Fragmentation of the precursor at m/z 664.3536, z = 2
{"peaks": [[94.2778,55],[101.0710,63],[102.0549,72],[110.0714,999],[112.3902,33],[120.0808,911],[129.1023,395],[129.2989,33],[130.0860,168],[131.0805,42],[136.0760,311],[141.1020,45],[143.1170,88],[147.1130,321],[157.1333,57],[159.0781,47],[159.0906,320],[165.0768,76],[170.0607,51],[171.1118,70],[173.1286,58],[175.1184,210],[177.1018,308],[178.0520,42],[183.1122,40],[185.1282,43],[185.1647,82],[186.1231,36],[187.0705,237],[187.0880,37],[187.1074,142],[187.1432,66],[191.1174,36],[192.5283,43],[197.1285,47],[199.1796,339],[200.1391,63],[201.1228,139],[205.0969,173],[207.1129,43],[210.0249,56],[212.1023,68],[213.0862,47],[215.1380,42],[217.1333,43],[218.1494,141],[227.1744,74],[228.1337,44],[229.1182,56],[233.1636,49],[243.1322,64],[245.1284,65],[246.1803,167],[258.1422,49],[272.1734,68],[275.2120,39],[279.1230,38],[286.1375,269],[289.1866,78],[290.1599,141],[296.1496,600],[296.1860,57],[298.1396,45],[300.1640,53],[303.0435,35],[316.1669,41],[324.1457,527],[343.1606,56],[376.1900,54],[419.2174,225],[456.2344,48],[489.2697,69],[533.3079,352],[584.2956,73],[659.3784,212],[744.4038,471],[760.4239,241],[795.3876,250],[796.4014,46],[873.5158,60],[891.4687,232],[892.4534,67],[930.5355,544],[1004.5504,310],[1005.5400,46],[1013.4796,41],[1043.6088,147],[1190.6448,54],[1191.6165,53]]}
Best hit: HWLFPNPFAAK
Reliability: secure
Modifications: none | Bonds covered: 9 of 10 | Precursor neutral mass: 1326.693 Da | Order not shown by the fragments: P5-N6
Ions assigned: 110.07 imm. H, 120.08 imm. F, 129.10 y1-H2O, 130.09 y1-NH3, 147.11 y1, 159.09 imm. W, 200.14 y2-H2O, 201.12 y2-NH3, 212.10 internal-PN, 217.13 internal-FP-CO, 218.15 y2, 245.13 internal-FP, 289.19 y3, 296.15 a2, 316.17 internal-PFA, 324.15 b2, 419.22 b3-H2O, 533.31 y5, 584.30 b4, 744.40 y7, 795.39 b6, 891.47 y8, 892.45 b7, 1004.55 y9, 1190.64 y10
Further peaks fit a co-eluting peptide: GEVIGLTGLLGSGR, 2+, precursor 664.88. Ions: 175.12 y1, 187.07 b2, 286.14 b3, 659.38 y7, 873.52 y9, 930.54 y10

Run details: Peptides were generated by digestion with trypsin. The measurements were made on Q Exactive HF.